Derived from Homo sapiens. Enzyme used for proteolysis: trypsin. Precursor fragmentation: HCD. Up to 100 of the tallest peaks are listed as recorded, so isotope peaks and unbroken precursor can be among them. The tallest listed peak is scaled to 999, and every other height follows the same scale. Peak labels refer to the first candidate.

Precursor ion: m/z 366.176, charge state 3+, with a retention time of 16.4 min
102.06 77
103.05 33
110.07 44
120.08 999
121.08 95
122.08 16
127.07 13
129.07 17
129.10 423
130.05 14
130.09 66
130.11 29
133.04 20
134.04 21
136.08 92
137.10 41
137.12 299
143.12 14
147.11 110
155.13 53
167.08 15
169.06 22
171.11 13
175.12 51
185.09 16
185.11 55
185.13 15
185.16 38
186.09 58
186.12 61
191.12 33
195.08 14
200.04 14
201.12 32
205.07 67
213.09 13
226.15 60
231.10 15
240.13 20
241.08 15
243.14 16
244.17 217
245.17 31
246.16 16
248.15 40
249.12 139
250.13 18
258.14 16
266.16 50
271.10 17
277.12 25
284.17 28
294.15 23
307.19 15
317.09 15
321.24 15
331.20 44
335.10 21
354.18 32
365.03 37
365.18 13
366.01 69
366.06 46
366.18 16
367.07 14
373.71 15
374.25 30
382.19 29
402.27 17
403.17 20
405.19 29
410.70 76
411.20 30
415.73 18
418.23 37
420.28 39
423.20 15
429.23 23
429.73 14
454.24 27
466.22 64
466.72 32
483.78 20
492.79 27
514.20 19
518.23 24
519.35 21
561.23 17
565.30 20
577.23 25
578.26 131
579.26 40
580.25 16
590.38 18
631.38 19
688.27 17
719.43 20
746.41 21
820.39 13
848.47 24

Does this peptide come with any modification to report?
Yes, record carbamidomethylation on C6.

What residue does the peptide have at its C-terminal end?
K (lysine).

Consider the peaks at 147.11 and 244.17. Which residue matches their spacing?
Taking the difference yields 97.06, in agreement with proline (P), residue mass 97.05.

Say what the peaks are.
147.11 is y1 | 244.17 is y2 | 331.20 is y3 | 418.23 is y4 | 578.26 is y5 | 382.19 is y7++ | 820.39 is y8 | 410.70 is y8++ | 277.12 is b2 | 129.10 is y1-H2O | 130.09 is y1-NH3 | 226.15 is y2-H2O | 561.23 is y5-NH3 | 466.22 is y9-H2O++ | 249.12 is a2 | 167.08 is int(SP-H2O) | 185.09 is int(SP) | 186.12 is int(GK) | 243.14 is int(GGK) | 317.09 is int(C(+57.02)SS-H2O) | 335.10 is int(C(+57.02)SS) | 403.17 is int(GGKC(+57.02)) | 102.06 is imm(E) | 120.08 is imm(F) | 133.04 is imm(C(cam)) | 121.08 is imm(F) isotope | 130.11 is y1-H2O isotope | 245.17 is y2 isotope | 250.13 is a2 isotope | 411.20 is y8++ isotope | 466.72 is y9-H2O++ isotope | 579.26 is y5 isotope

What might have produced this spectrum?
FEGGKC(+57.02)SSPK
Match confidence: very strong, 99%

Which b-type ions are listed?
b2.

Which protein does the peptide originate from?
Fibrillin-1 (FBN1, P35555), residues 2065 to 2074.

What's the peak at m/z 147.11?
Peak at m/z 147.11, assigned y1: the last residue (K), charge 1+.

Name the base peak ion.
m/z 120.08 represents imm(F), namely the immonium ion of phenylalanine.